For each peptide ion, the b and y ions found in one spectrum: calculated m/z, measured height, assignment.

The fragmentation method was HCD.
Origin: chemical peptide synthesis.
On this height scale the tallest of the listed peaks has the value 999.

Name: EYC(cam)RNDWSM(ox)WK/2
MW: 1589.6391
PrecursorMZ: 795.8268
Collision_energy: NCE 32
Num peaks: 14
147.113 430 y1+
333.192 649 y2+
480.228 120 y3+
556.217 70 b8++
567.260 120 y4+
609.245 110 b4+
723.288 60 b5+
753.339 220 y5+
838.315 999 b6+
982.409 70 y7+
1024.394 350 b7+
1111.426 320 b8+
1258.462 350 b9+
1444.541 70 b10+

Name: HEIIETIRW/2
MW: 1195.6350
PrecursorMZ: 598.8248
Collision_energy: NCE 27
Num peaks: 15
205.097 30 y1+
267.109 769 b2+
361.198 20 y2+
362.187 130 b6++
380.193 240 b3+
474.282 20 y3+
493.277 80 b4+
496.780 130 b8++
575.330 100 y4+
622.320 60 b5+
704.373 200 y5+
723.367 20 b6+
817.457 440 y6+
930.541 999 y7+
1059.583 549 y8+

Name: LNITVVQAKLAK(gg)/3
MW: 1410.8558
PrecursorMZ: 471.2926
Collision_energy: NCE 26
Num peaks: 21
228.134 999 b2+
261.156 240 y1+
332.193 90 y2+
341.218 110 b3+
386.737 80 y6++
436.272 280 y7++
442.266 50 b4+
445.277 60 y3+
485.806 150 y8++
536.330 280 y9++
541.334 60 b5+
573.372 90 y4+
592.872 300 y10++
640.403 30 b6+
644.409 320 y5+
768.461 10 b7+
772.468 370 y6+
871.536 370 y7+
967.594 10 b9+
970.604 100 y8+
1071.652 70 y9+

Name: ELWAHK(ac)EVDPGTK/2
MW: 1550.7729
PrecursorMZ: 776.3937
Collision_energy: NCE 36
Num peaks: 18
147.113 120 y1+
243.134 60 b2+
248.160 160 y2+
305.182 180 y3+
402.235 999 y4+
429.213 50 b3+
500.250 60 b4+
517.262 20 y5+
526.772 20 y9++
637.309 80 b5+
655.330 20 y11++
745.373 50 y7+
807.415 60 b6+
915.478 30 y8+
936.457 70 b7+
1035.526 30 b8+
1052.537 50 y9+
1150.553 90 b9+

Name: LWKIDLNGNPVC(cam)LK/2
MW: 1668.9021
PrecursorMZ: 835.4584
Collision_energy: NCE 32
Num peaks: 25
147.113 140 y1+
260.197 170 y2+
300.171 659 b2+
420.228 669 y3+
428.266 210 b3+
519.296 60 y4+
527.788 20 b9++
541.350 440 b4+
616.349 899 y5+
656.377 190 b5+
685.877 819 y12++
730.392 110 y6+
769.461 90 b6+
778.916 150 y13++
787.413 340 y7+
883.504 40 b7+
901.456 450 y8+
1014.540 370 y9+
1054.568 160 b9+
1129.567 999 y10+
1151.621 20 b10+
1242.651 879 y11+
1250.689 50 b11+
1370.746 370 y12+
1410.720 30 b12+